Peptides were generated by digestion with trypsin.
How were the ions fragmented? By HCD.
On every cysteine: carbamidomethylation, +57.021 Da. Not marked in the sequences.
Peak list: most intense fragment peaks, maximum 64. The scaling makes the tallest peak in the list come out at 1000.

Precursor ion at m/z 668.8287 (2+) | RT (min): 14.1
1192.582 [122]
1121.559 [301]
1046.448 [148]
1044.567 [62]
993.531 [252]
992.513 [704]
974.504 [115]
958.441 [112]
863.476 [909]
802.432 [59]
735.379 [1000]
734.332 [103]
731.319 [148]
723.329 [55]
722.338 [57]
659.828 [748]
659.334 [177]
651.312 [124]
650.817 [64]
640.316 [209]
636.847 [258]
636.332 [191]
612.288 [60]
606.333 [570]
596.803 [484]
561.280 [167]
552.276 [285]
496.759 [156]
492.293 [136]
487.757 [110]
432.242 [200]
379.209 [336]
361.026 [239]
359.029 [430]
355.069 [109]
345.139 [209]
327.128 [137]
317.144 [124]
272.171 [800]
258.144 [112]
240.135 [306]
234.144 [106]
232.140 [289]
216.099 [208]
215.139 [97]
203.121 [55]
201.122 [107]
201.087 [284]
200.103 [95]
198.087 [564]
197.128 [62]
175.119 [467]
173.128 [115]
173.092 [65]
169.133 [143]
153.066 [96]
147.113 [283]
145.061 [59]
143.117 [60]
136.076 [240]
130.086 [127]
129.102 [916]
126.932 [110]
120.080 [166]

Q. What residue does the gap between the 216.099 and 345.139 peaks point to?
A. The interval measures 129.040 and matches glutamate (E), residue mass 129.043.

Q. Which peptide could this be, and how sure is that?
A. GSAEEKENLFGR
ID confidence: 99%

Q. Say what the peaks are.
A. 120.080 immonium F, 145.061 b2, 173.092 int(AE-CO), 175.119 y1, 198.087 b3-H2O, 201.087 int(AE), 216.099 b3, 232.140 y2, 240.135 int(EK-H2O), 258.144 int(EK), 317.144 a4, 327.128 b4-H2O, 345.139 b4, 379.209 y3, 432.242 y7 2+, 487.757 y8-H2O 2+, 492.293 y4, 496.759 y8 2+, 552.276 y9-H2O 2+, 561.280 y9 2+, 596.803 y10 2+, 606.333 y5, 640.316 y11 2+, 659.828 precursor-H2O 2+, 731.319 b7, 735.379 y6, 863.476 y7, 958.441 b9, 974.504 y8-H2O, 992.513 y8, 1121.559 y9, 1192.582 y10

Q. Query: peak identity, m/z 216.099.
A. The ion b3 accounts for m/z 216.099: the first 3 residues (GSA), charge 1+.

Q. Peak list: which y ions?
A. y1, y2, y3, y4, y5, y6, y7, y8, y9, y10 and y11.